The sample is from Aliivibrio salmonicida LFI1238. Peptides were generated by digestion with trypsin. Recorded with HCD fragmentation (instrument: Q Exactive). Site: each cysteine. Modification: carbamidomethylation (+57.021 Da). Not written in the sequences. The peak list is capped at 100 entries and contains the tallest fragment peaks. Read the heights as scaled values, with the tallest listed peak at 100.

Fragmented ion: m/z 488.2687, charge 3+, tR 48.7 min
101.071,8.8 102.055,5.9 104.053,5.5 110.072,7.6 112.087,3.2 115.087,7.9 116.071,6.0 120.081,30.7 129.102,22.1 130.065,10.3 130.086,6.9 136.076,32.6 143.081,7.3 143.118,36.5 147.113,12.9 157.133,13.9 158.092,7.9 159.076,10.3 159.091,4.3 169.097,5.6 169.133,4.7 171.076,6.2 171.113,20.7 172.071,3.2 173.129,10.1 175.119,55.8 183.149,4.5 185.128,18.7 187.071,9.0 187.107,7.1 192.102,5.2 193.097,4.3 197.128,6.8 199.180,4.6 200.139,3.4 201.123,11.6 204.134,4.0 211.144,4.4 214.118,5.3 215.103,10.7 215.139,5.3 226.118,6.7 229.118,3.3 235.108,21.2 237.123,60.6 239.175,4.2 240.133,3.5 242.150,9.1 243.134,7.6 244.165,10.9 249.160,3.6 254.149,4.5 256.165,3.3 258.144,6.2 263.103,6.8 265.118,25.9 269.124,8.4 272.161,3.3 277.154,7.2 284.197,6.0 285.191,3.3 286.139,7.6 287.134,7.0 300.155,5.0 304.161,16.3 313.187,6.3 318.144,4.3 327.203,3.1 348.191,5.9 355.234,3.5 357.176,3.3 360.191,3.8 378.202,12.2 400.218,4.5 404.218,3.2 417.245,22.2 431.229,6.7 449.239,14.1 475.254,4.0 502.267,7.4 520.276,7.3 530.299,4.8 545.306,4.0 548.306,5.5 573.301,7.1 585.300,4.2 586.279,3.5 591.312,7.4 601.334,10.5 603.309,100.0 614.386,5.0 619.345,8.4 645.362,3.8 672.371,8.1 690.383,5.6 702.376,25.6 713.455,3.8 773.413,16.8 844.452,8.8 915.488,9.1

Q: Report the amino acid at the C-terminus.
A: Arginine, R.

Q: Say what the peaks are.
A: imm(E) (102.055) | imm(R-NH3) (112.087) | internal AA-CO (115.087) | imm(Y) (136.076) | internal AA (143.081) | internal AV-CO (143.118) | internal LA-CO (157.133) | y_1-NH3 (158.092) | internal DA-CO (159.076) | internal AV (171.113) | y_1 (175.119) | internal LA (185.128) | internal DA (187.071) | internal VD-CO (187.107) | internal AAA (214.118) | internal VD (215.103) | internal LE-CO (215.139) | a_2 (237.123) | internal AVA (242.150) | internal LE (243.134) | internal YL-CO (249.160) | b_2 (265.118) | internal YL (277.154) | internal LAV (284.197) | internal AVD (286.139) | y_2-NH3 (287.134) | internal DAL (300.155) | y_2 (304.161) | internal AVAA (313.187) | internal YLA (348.191) | internal LAVA (355.234) | internal AAVD (357.176) | b_3-H2O (360.191) | b_3 (378.202) | y_3-NH3 (400.218) | y_3 (417.245) | b_4-H2O (431.229) | b_4 (449.239) | b_5-H2O (530.299) | b_5 (548.306) | y_5-H2O (585.300) | y_5-NH3 (586.279) | b_6-H2O (601.334) | y_5 (603.309) | b_6 (619.345) | b_7-H2O (672.371) | b_7 (690.383) | y_6 (702.376) | y_7 (773.413) | y_8 (844.452) | y_9 (915.488)

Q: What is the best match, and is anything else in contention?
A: TYLAVAAAVDALER
Estimated confidence: near certain, 99%

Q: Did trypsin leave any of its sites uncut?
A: Zero missed sites.

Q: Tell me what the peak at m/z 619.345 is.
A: That peak, m/z 619.345, is b_6: the first 6 residues (TYLAVA), charge 1+.

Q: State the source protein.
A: PhoH-like protein (VSAL_I0995, B6EIN7), residues 153 to 166.